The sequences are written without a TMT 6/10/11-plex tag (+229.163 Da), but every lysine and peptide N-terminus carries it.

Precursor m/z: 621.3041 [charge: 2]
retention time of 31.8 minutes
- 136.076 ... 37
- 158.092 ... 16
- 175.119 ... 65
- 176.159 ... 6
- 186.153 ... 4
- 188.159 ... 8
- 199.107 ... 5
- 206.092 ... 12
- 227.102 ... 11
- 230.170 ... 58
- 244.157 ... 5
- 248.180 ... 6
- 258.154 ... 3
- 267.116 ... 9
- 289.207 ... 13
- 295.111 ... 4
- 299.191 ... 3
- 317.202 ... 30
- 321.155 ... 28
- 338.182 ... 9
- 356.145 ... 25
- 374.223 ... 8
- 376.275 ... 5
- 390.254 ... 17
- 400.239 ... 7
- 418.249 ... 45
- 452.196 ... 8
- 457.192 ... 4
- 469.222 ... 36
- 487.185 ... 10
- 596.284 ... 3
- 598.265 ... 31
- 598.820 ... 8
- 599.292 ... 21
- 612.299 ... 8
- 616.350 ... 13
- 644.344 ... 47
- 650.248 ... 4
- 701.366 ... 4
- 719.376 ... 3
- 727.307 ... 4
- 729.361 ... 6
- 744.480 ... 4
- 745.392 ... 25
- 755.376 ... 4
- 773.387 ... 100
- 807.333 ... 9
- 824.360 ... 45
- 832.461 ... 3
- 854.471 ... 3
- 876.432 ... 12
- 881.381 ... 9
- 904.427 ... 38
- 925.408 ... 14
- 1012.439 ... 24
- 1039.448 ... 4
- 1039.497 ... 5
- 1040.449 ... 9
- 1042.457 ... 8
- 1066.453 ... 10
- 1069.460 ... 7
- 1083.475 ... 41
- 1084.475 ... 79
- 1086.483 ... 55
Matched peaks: imm(Y) at 136.076; y1-NH3 at 158.092; y1 at 175.119; int(TP) at 199.107; int(PE) at 227.102; intact tag at 230.170; int(MY-CO) at 267.116; a1 at 289.207; int(MY) at 295.111; b1 at 317.202; y2-NH3 at 321.155; y2 at 338.182; int(PEE) at 356.145; a2 at 390.254; b2-H2O at 400.239; b2 at 418.249; y3-NH3 at 452.196; int(TPEE) at 457.192; y3 at 469.222; int(PEEM) at 487.185; y4 at 598.265; prec-H2O^2 at 612.299; a4 at 616.350; b4 at 644.344; int(PEEMY) at 650.248; y5 at 727.307; a5 at 745.392; b5-H2O at 755.376; b5 at 773.387; y6-NH3 at 807.333; y6 at 824.360; a6 at 876.432; b6 at 904.427; y7 at 925.408
Putative IDs:
#1 STPEEMYR (99%)
Modifications: only the fixed ones | Formula: C50[13C]4H85N12[15N]O18S | Theoretical neutral mass: 1240.5961 Da | Precursor mass error: -2.0 ppm | Intensity explained: 68% | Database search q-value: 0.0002 | Organism: Drosophila melanogaster | Neutral mass: 1240.594 Da | Stretches of unproven order: none

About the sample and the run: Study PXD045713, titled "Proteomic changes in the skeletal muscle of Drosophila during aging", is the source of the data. Taxonomy: Drosophila melanogaster. Sample conditions: run type: fraction series; strain: w1118; material: thorax (skeletal muscle), male; mixed conditions: age 1 week and 8 weeks; fraction: 1. Digestion was done with trypsin. Note that the data were acquired on Orbitrap Fusion with HCD fragmentation.